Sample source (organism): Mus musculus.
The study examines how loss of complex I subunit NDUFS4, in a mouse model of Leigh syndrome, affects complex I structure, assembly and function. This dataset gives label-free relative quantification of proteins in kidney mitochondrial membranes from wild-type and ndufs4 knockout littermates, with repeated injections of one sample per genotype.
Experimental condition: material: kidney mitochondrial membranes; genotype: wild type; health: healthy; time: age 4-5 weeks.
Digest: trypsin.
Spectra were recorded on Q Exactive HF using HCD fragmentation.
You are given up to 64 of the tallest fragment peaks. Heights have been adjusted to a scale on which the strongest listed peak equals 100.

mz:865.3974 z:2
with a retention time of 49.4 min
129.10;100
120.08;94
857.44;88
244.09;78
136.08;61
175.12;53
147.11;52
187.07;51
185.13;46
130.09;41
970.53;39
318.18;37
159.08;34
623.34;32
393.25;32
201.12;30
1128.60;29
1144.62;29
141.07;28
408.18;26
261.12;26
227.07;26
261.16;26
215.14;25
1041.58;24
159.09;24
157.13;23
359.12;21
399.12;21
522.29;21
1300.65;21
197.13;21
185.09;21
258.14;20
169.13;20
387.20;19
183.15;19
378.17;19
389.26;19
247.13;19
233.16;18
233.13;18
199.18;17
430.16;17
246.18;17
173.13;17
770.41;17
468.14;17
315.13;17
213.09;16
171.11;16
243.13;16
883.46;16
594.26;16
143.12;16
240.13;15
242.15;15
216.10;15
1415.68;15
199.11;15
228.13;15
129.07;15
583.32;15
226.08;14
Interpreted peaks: 147.11 y1 +K | 246.18 y2 +V | 393.25 y3 +F | 522.29 y4 +E | 623.34 y5 +T | 770.41 y6 +F | 857.44 y7 +S | 970.53 y8 +I | 1041.58 y9 +A | 1128.60 y10 +S | 1300.65 y12 +GD | 1415.68 y13 +D | 187.07 b2 +AD | 315.13 b3 +Q | 430.16 b4 +D | 129.10 y1-H2O | 130.09 y1-NH3 | 159.08 a2 | 359.12 int(DQD) | 378.17 int(FTE) | 120.08 F immonium
Call: ADQDGDSAISFTEFVK - 99%
Modified residues: none
Molecular formula: C75H112N18O29
Monoisotopic mass: 1728.7843 Da
Intensity explained: 43%
Bonds covered: 13 of 15
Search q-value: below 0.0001
Organism: Mus musculus
Specificity: one end was not made by the enzyme